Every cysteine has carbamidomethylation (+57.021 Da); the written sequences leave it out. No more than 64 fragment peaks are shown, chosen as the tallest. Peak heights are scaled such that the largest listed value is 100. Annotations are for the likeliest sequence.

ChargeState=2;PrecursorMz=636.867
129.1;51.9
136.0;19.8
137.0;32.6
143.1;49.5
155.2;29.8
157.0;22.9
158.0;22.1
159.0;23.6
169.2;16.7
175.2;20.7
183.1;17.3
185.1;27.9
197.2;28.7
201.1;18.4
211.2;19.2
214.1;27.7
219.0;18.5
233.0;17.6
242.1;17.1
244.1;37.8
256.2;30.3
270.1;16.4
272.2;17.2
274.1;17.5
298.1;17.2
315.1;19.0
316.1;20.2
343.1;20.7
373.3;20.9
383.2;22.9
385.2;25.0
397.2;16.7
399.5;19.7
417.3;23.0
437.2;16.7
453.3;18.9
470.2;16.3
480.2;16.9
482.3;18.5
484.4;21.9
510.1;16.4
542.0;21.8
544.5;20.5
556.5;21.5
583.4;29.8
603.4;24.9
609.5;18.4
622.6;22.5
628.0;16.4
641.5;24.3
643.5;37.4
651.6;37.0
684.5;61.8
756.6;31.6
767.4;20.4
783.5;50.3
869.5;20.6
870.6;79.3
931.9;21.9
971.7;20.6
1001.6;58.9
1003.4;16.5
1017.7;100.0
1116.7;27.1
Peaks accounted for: 1017.7 y9, 870.6 y8, 684.5 y6, 129.1 a2, 783.5 y7, 256.2 b3, 583.4 y5, 155.2 y1, 1116.7 y10, 383.2 y3, 482.3 y4, 628.0 p-H2O 2+
Best candidate: GVVFSVTTVDLK(+8), confident
Modified residues: a heavy SILAC label on K12 | Elemental formula: C52[13C]6H97N11[15N]2O18 | Monoisotopic mass: 1271.7217 Da | Protein: Chloride intracellular channel protein 4 (CLIC4, Q9Y696) | Location: 49-60 | Measured neutral mass: 1271.719 Da | Order not shown by the fragments: G1-V2, D10-L11

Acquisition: Sample source (organism): Homo sapiens. The study maps the human mitochondrial TOM complex interactome and identifies TRABD as a new interactor. In this dataset, HEK293 cells were treated with TRABD siRNA or non-targeting siRNA, SILAC labelled, and lysates were mixed to measure the effect of TRABD knockdown on the cellular proteome, in four biological replicates with a label switch. Recorded for this sample: strain: HEK293 Flp-In T-REx; material: whole cell lysate; medium: SILAC DMEM high glucose with 10% dialyzed FBS; time: 72 h after siRNA transfection; silac mix: TRABD siRNA versus non-targeting siRNA. Cleavage enzyme: trypsin. Acquisition details: instrument Orbitrap Ascend, fragmentation HCD. Fragment tolerance: 0.5 m/z.